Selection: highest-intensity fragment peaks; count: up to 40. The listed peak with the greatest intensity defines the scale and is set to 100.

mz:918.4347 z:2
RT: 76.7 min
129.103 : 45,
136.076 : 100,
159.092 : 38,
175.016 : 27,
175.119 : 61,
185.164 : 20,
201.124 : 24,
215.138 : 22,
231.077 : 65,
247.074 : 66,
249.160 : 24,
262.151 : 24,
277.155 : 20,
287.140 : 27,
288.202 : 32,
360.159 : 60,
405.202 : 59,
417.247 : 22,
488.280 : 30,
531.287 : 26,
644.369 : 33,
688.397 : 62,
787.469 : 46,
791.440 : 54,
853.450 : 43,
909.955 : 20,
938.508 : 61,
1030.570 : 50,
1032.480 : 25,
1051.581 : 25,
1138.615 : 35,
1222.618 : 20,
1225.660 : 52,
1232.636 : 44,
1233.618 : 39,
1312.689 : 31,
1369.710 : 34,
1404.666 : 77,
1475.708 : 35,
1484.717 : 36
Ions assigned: [(175.119, "y1"), (531.287, "y4"), (644.369, "y5"), (791.440, "y6"), (938.508, "y7"), (1138.615, "y9"), (1225.660, "y10"), (1312.689, "y11"), (1369.710, "y12")]
Best candidate: FGM[Oxidation]N[Deamidated]GSSSLFFLQEVR
Conf.: almost certain, 98%
Molecular formula: C82H122N20O26S; Calculated monoisotopic mass: 1834.8560 Da; Bond coverage: 9 of 15; Precursor neutral mass: 1834.855 Da

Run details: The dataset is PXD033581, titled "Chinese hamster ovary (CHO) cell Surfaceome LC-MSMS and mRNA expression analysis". Sample origin: Cricetulus griseus. The sample: strain: CHO cells; material: cells; extract: cell surface capture N-glycopeptides (biotin hydrazide, streptavidin, PNGaseF release). For digestion, trypsin was used. Spectra from Q Exactive HF-X.